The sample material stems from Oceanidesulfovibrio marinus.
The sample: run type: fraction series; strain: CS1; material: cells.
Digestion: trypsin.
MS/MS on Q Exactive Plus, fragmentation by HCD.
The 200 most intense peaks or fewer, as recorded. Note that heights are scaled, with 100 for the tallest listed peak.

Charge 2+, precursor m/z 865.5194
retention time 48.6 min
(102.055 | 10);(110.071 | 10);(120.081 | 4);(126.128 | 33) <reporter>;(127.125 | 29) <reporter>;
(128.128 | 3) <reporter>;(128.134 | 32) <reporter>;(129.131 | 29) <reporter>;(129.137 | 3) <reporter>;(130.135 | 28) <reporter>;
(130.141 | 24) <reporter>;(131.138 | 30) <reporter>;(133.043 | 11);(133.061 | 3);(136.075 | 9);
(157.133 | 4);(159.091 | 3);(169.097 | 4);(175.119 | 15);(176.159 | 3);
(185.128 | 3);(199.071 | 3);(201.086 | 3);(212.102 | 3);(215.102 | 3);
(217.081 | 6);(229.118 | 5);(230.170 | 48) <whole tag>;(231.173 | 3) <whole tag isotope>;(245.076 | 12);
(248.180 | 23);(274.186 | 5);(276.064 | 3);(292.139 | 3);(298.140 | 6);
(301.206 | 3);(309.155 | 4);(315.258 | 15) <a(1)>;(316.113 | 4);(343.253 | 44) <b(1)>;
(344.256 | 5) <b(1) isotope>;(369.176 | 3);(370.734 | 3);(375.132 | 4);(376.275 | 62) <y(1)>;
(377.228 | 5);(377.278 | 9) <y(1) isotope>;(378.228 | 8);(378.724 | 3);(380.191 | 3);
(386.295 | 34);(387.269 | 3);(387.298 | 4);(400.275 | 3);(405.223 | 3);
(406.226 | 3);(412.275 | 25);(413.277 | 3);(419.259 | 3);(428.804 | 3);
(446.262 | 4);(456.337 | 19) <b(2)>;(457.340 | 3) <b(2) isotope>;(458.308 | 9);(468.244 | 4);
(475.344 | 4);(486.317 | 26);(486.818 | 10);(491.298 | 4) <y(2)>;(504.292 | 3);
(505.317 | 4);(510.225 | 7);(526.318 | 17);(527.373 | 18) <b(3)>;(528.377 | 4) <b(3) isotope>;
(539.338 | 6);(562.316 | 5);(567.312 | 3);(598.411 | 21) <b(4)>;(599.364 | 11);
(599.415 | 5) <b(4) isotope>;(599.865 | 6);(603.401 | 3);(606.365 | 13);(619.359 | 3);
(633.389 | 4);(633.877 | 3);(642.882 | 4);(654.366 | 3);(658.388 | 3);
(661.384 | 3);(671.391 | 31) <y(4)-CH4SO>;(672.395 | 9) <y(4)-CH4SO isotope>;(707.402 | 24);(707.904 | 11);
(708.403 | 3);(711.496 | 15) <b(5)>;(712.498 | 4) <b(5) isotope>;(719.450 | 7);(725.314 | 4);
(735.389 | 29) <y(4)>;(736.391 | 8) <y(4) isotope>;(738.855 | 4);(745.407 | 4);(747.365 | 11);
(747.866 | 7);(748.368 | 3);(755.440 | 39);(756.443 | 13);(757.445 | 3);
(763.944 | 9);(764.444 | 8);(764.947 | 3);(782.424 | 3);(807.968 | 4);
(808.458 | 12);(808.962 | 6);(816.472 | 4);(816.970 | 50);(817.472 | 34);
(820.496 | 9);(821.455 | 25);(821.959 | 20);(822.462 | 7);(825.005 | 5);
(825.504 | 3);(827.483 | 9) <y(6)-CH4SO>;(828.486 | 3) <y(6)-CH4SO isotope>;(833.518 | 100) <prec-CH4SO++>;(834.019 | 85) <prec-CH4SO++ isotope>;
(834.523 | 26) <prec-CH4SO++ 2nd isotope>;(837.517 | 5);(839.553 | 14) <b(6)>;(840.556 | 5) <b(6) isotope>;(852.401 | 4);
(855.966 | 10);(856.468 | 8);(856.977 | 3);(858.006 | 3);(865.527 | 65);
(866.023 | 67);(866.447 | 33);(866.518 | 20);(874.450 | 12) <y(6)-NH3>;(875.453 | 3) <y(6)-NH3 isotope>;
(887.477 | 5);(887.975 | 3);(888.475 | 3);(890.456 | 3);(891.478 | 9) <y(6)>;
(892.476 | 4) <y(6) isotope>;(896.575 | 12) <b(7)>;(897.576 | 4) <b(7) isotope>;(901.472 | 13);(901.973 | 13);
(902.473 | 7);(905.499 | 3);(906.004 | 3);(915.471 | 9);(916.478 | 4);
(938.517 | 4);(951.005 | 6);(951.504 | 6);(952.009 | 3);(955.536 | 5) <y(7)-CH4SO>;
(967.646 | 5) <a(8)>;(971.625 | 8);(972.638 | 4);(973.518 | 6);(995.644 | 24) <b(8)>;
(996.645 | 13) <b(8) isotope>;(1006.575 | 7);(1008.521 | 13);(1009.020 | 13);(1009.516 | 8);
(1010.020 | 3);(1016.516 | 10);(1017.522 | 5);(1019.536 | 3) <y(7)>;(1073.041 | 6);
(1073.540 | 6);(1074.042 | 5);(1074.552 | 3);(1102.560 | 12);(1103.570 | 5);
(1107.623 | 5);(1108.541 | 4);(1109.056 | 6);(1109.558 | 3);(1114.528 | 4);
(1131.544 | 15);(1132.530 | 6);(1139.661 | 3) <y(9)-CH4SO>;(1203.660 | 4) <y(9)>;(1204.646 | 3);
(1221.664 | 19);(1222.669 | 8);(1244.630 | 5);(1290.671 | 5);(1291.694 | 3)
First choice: [TMT6plex]-LLAALQGVPM[Oxidation]DK[TMT6plex], high, 99%
Precursor mass error: +1.7 ppm
Explained intensity: 42%
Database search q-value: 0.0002
Observed mass: 1729.024 Da
Looks chimeric with: [TMT6plex]-AVVK[TMT6plex]DPESELDC[Carbamidomethyl]VDEAIDTC[Carbamidomethyl]PAEAIVR (4+, m/z 865.69): y(1) 175.12, y(2) 274.19, y(3) 387.27, b(2) 400.28, y(4) 458.31, y(6) 658.39, y(7) 755.44, y(8) 915.47, b(5) 971.63, y(9) 1016.52, y(10) 1131.54, y(11) 1244.63